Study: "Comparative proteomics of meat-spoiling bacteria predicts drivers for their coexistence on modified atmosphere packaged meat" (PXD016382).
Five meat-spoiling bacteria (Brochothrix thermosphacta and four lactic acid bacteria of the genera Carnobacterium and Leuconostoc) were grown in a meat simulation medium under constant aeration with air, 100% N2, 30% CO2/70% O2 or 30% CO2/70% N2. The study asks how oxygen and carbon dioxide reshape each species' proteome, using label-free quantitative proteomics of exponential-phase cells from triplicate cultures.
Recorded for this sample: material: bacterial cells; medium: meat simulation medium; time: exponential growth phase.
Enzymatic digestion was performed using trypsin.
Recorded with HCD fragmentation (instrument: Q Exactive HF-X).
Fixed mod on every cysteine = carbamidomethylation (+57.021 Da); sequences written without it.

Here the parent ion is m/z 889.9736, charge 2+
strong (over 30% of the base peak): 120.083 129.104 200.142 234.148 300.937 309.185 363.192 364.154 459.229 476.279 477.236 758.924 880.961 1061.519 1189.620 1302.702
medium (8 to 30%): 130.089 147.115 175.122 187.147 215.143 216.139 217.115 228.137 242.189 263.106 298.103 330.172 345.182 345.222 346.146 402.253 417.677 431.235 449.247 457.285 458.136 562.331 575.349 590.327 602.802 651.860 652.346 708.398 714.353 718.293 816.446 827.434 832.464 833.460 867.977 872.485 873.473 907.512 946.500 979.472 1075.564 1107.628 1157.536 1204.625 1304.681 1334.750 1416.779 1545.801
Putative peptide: FDTILKDNGAEVIESK
Estimated probability: 0.99
Formula: C78H127N19O28 | Theoretical neutral mass: 1777.9098 Da | Mass error: +12.8 ppm | Backbone bonds with an ion: 14 of 15 | From protein: Small ribosomal subunit protein bS6 (rpsF, A0A2R8A4M3) | Protein's organism: Carnobacterium divergens | Stretches of unproven order: G9-A10
Interpreted peaks: 120.083 [imm(F)], 129.104 [y1-H2O+], 130.089 [y1-NH3+], 147.115 [y1+], 187.147 [int(TI-CO)], 215.143 [int(TI)], 216.139 [y2-H2O+], 234.148 [y2+], 242.189 [int(LK)], 263.106 [b2+], 330.172 [int(DTI)], 345.182 [y3-H2O+], 346.146 [b3-H2O+], 363.192 [y3+], 364.154 [b3+], 449.247 [a4+], 459.229 [b4-H2O+], 476.279 [y4+], 477.236 [b4+], 562.331 [a5+], 575.349 [y5+], 590.327 [b5+], 602.802 [b11++], 651.860 [y12++], 652.346 [b12++], 708.398 [y13++], 758.924 [y14++], 816.446 [y15++], 832.464 [y8+], 833.460 [b7+], 880.961 [prec-H2O++], 946.500 [y9+], 1061.519 [y10+], 1075.564 [b10+], 1189.620 [y11+], 1302.702 [y12+], 1545.801 [b14+]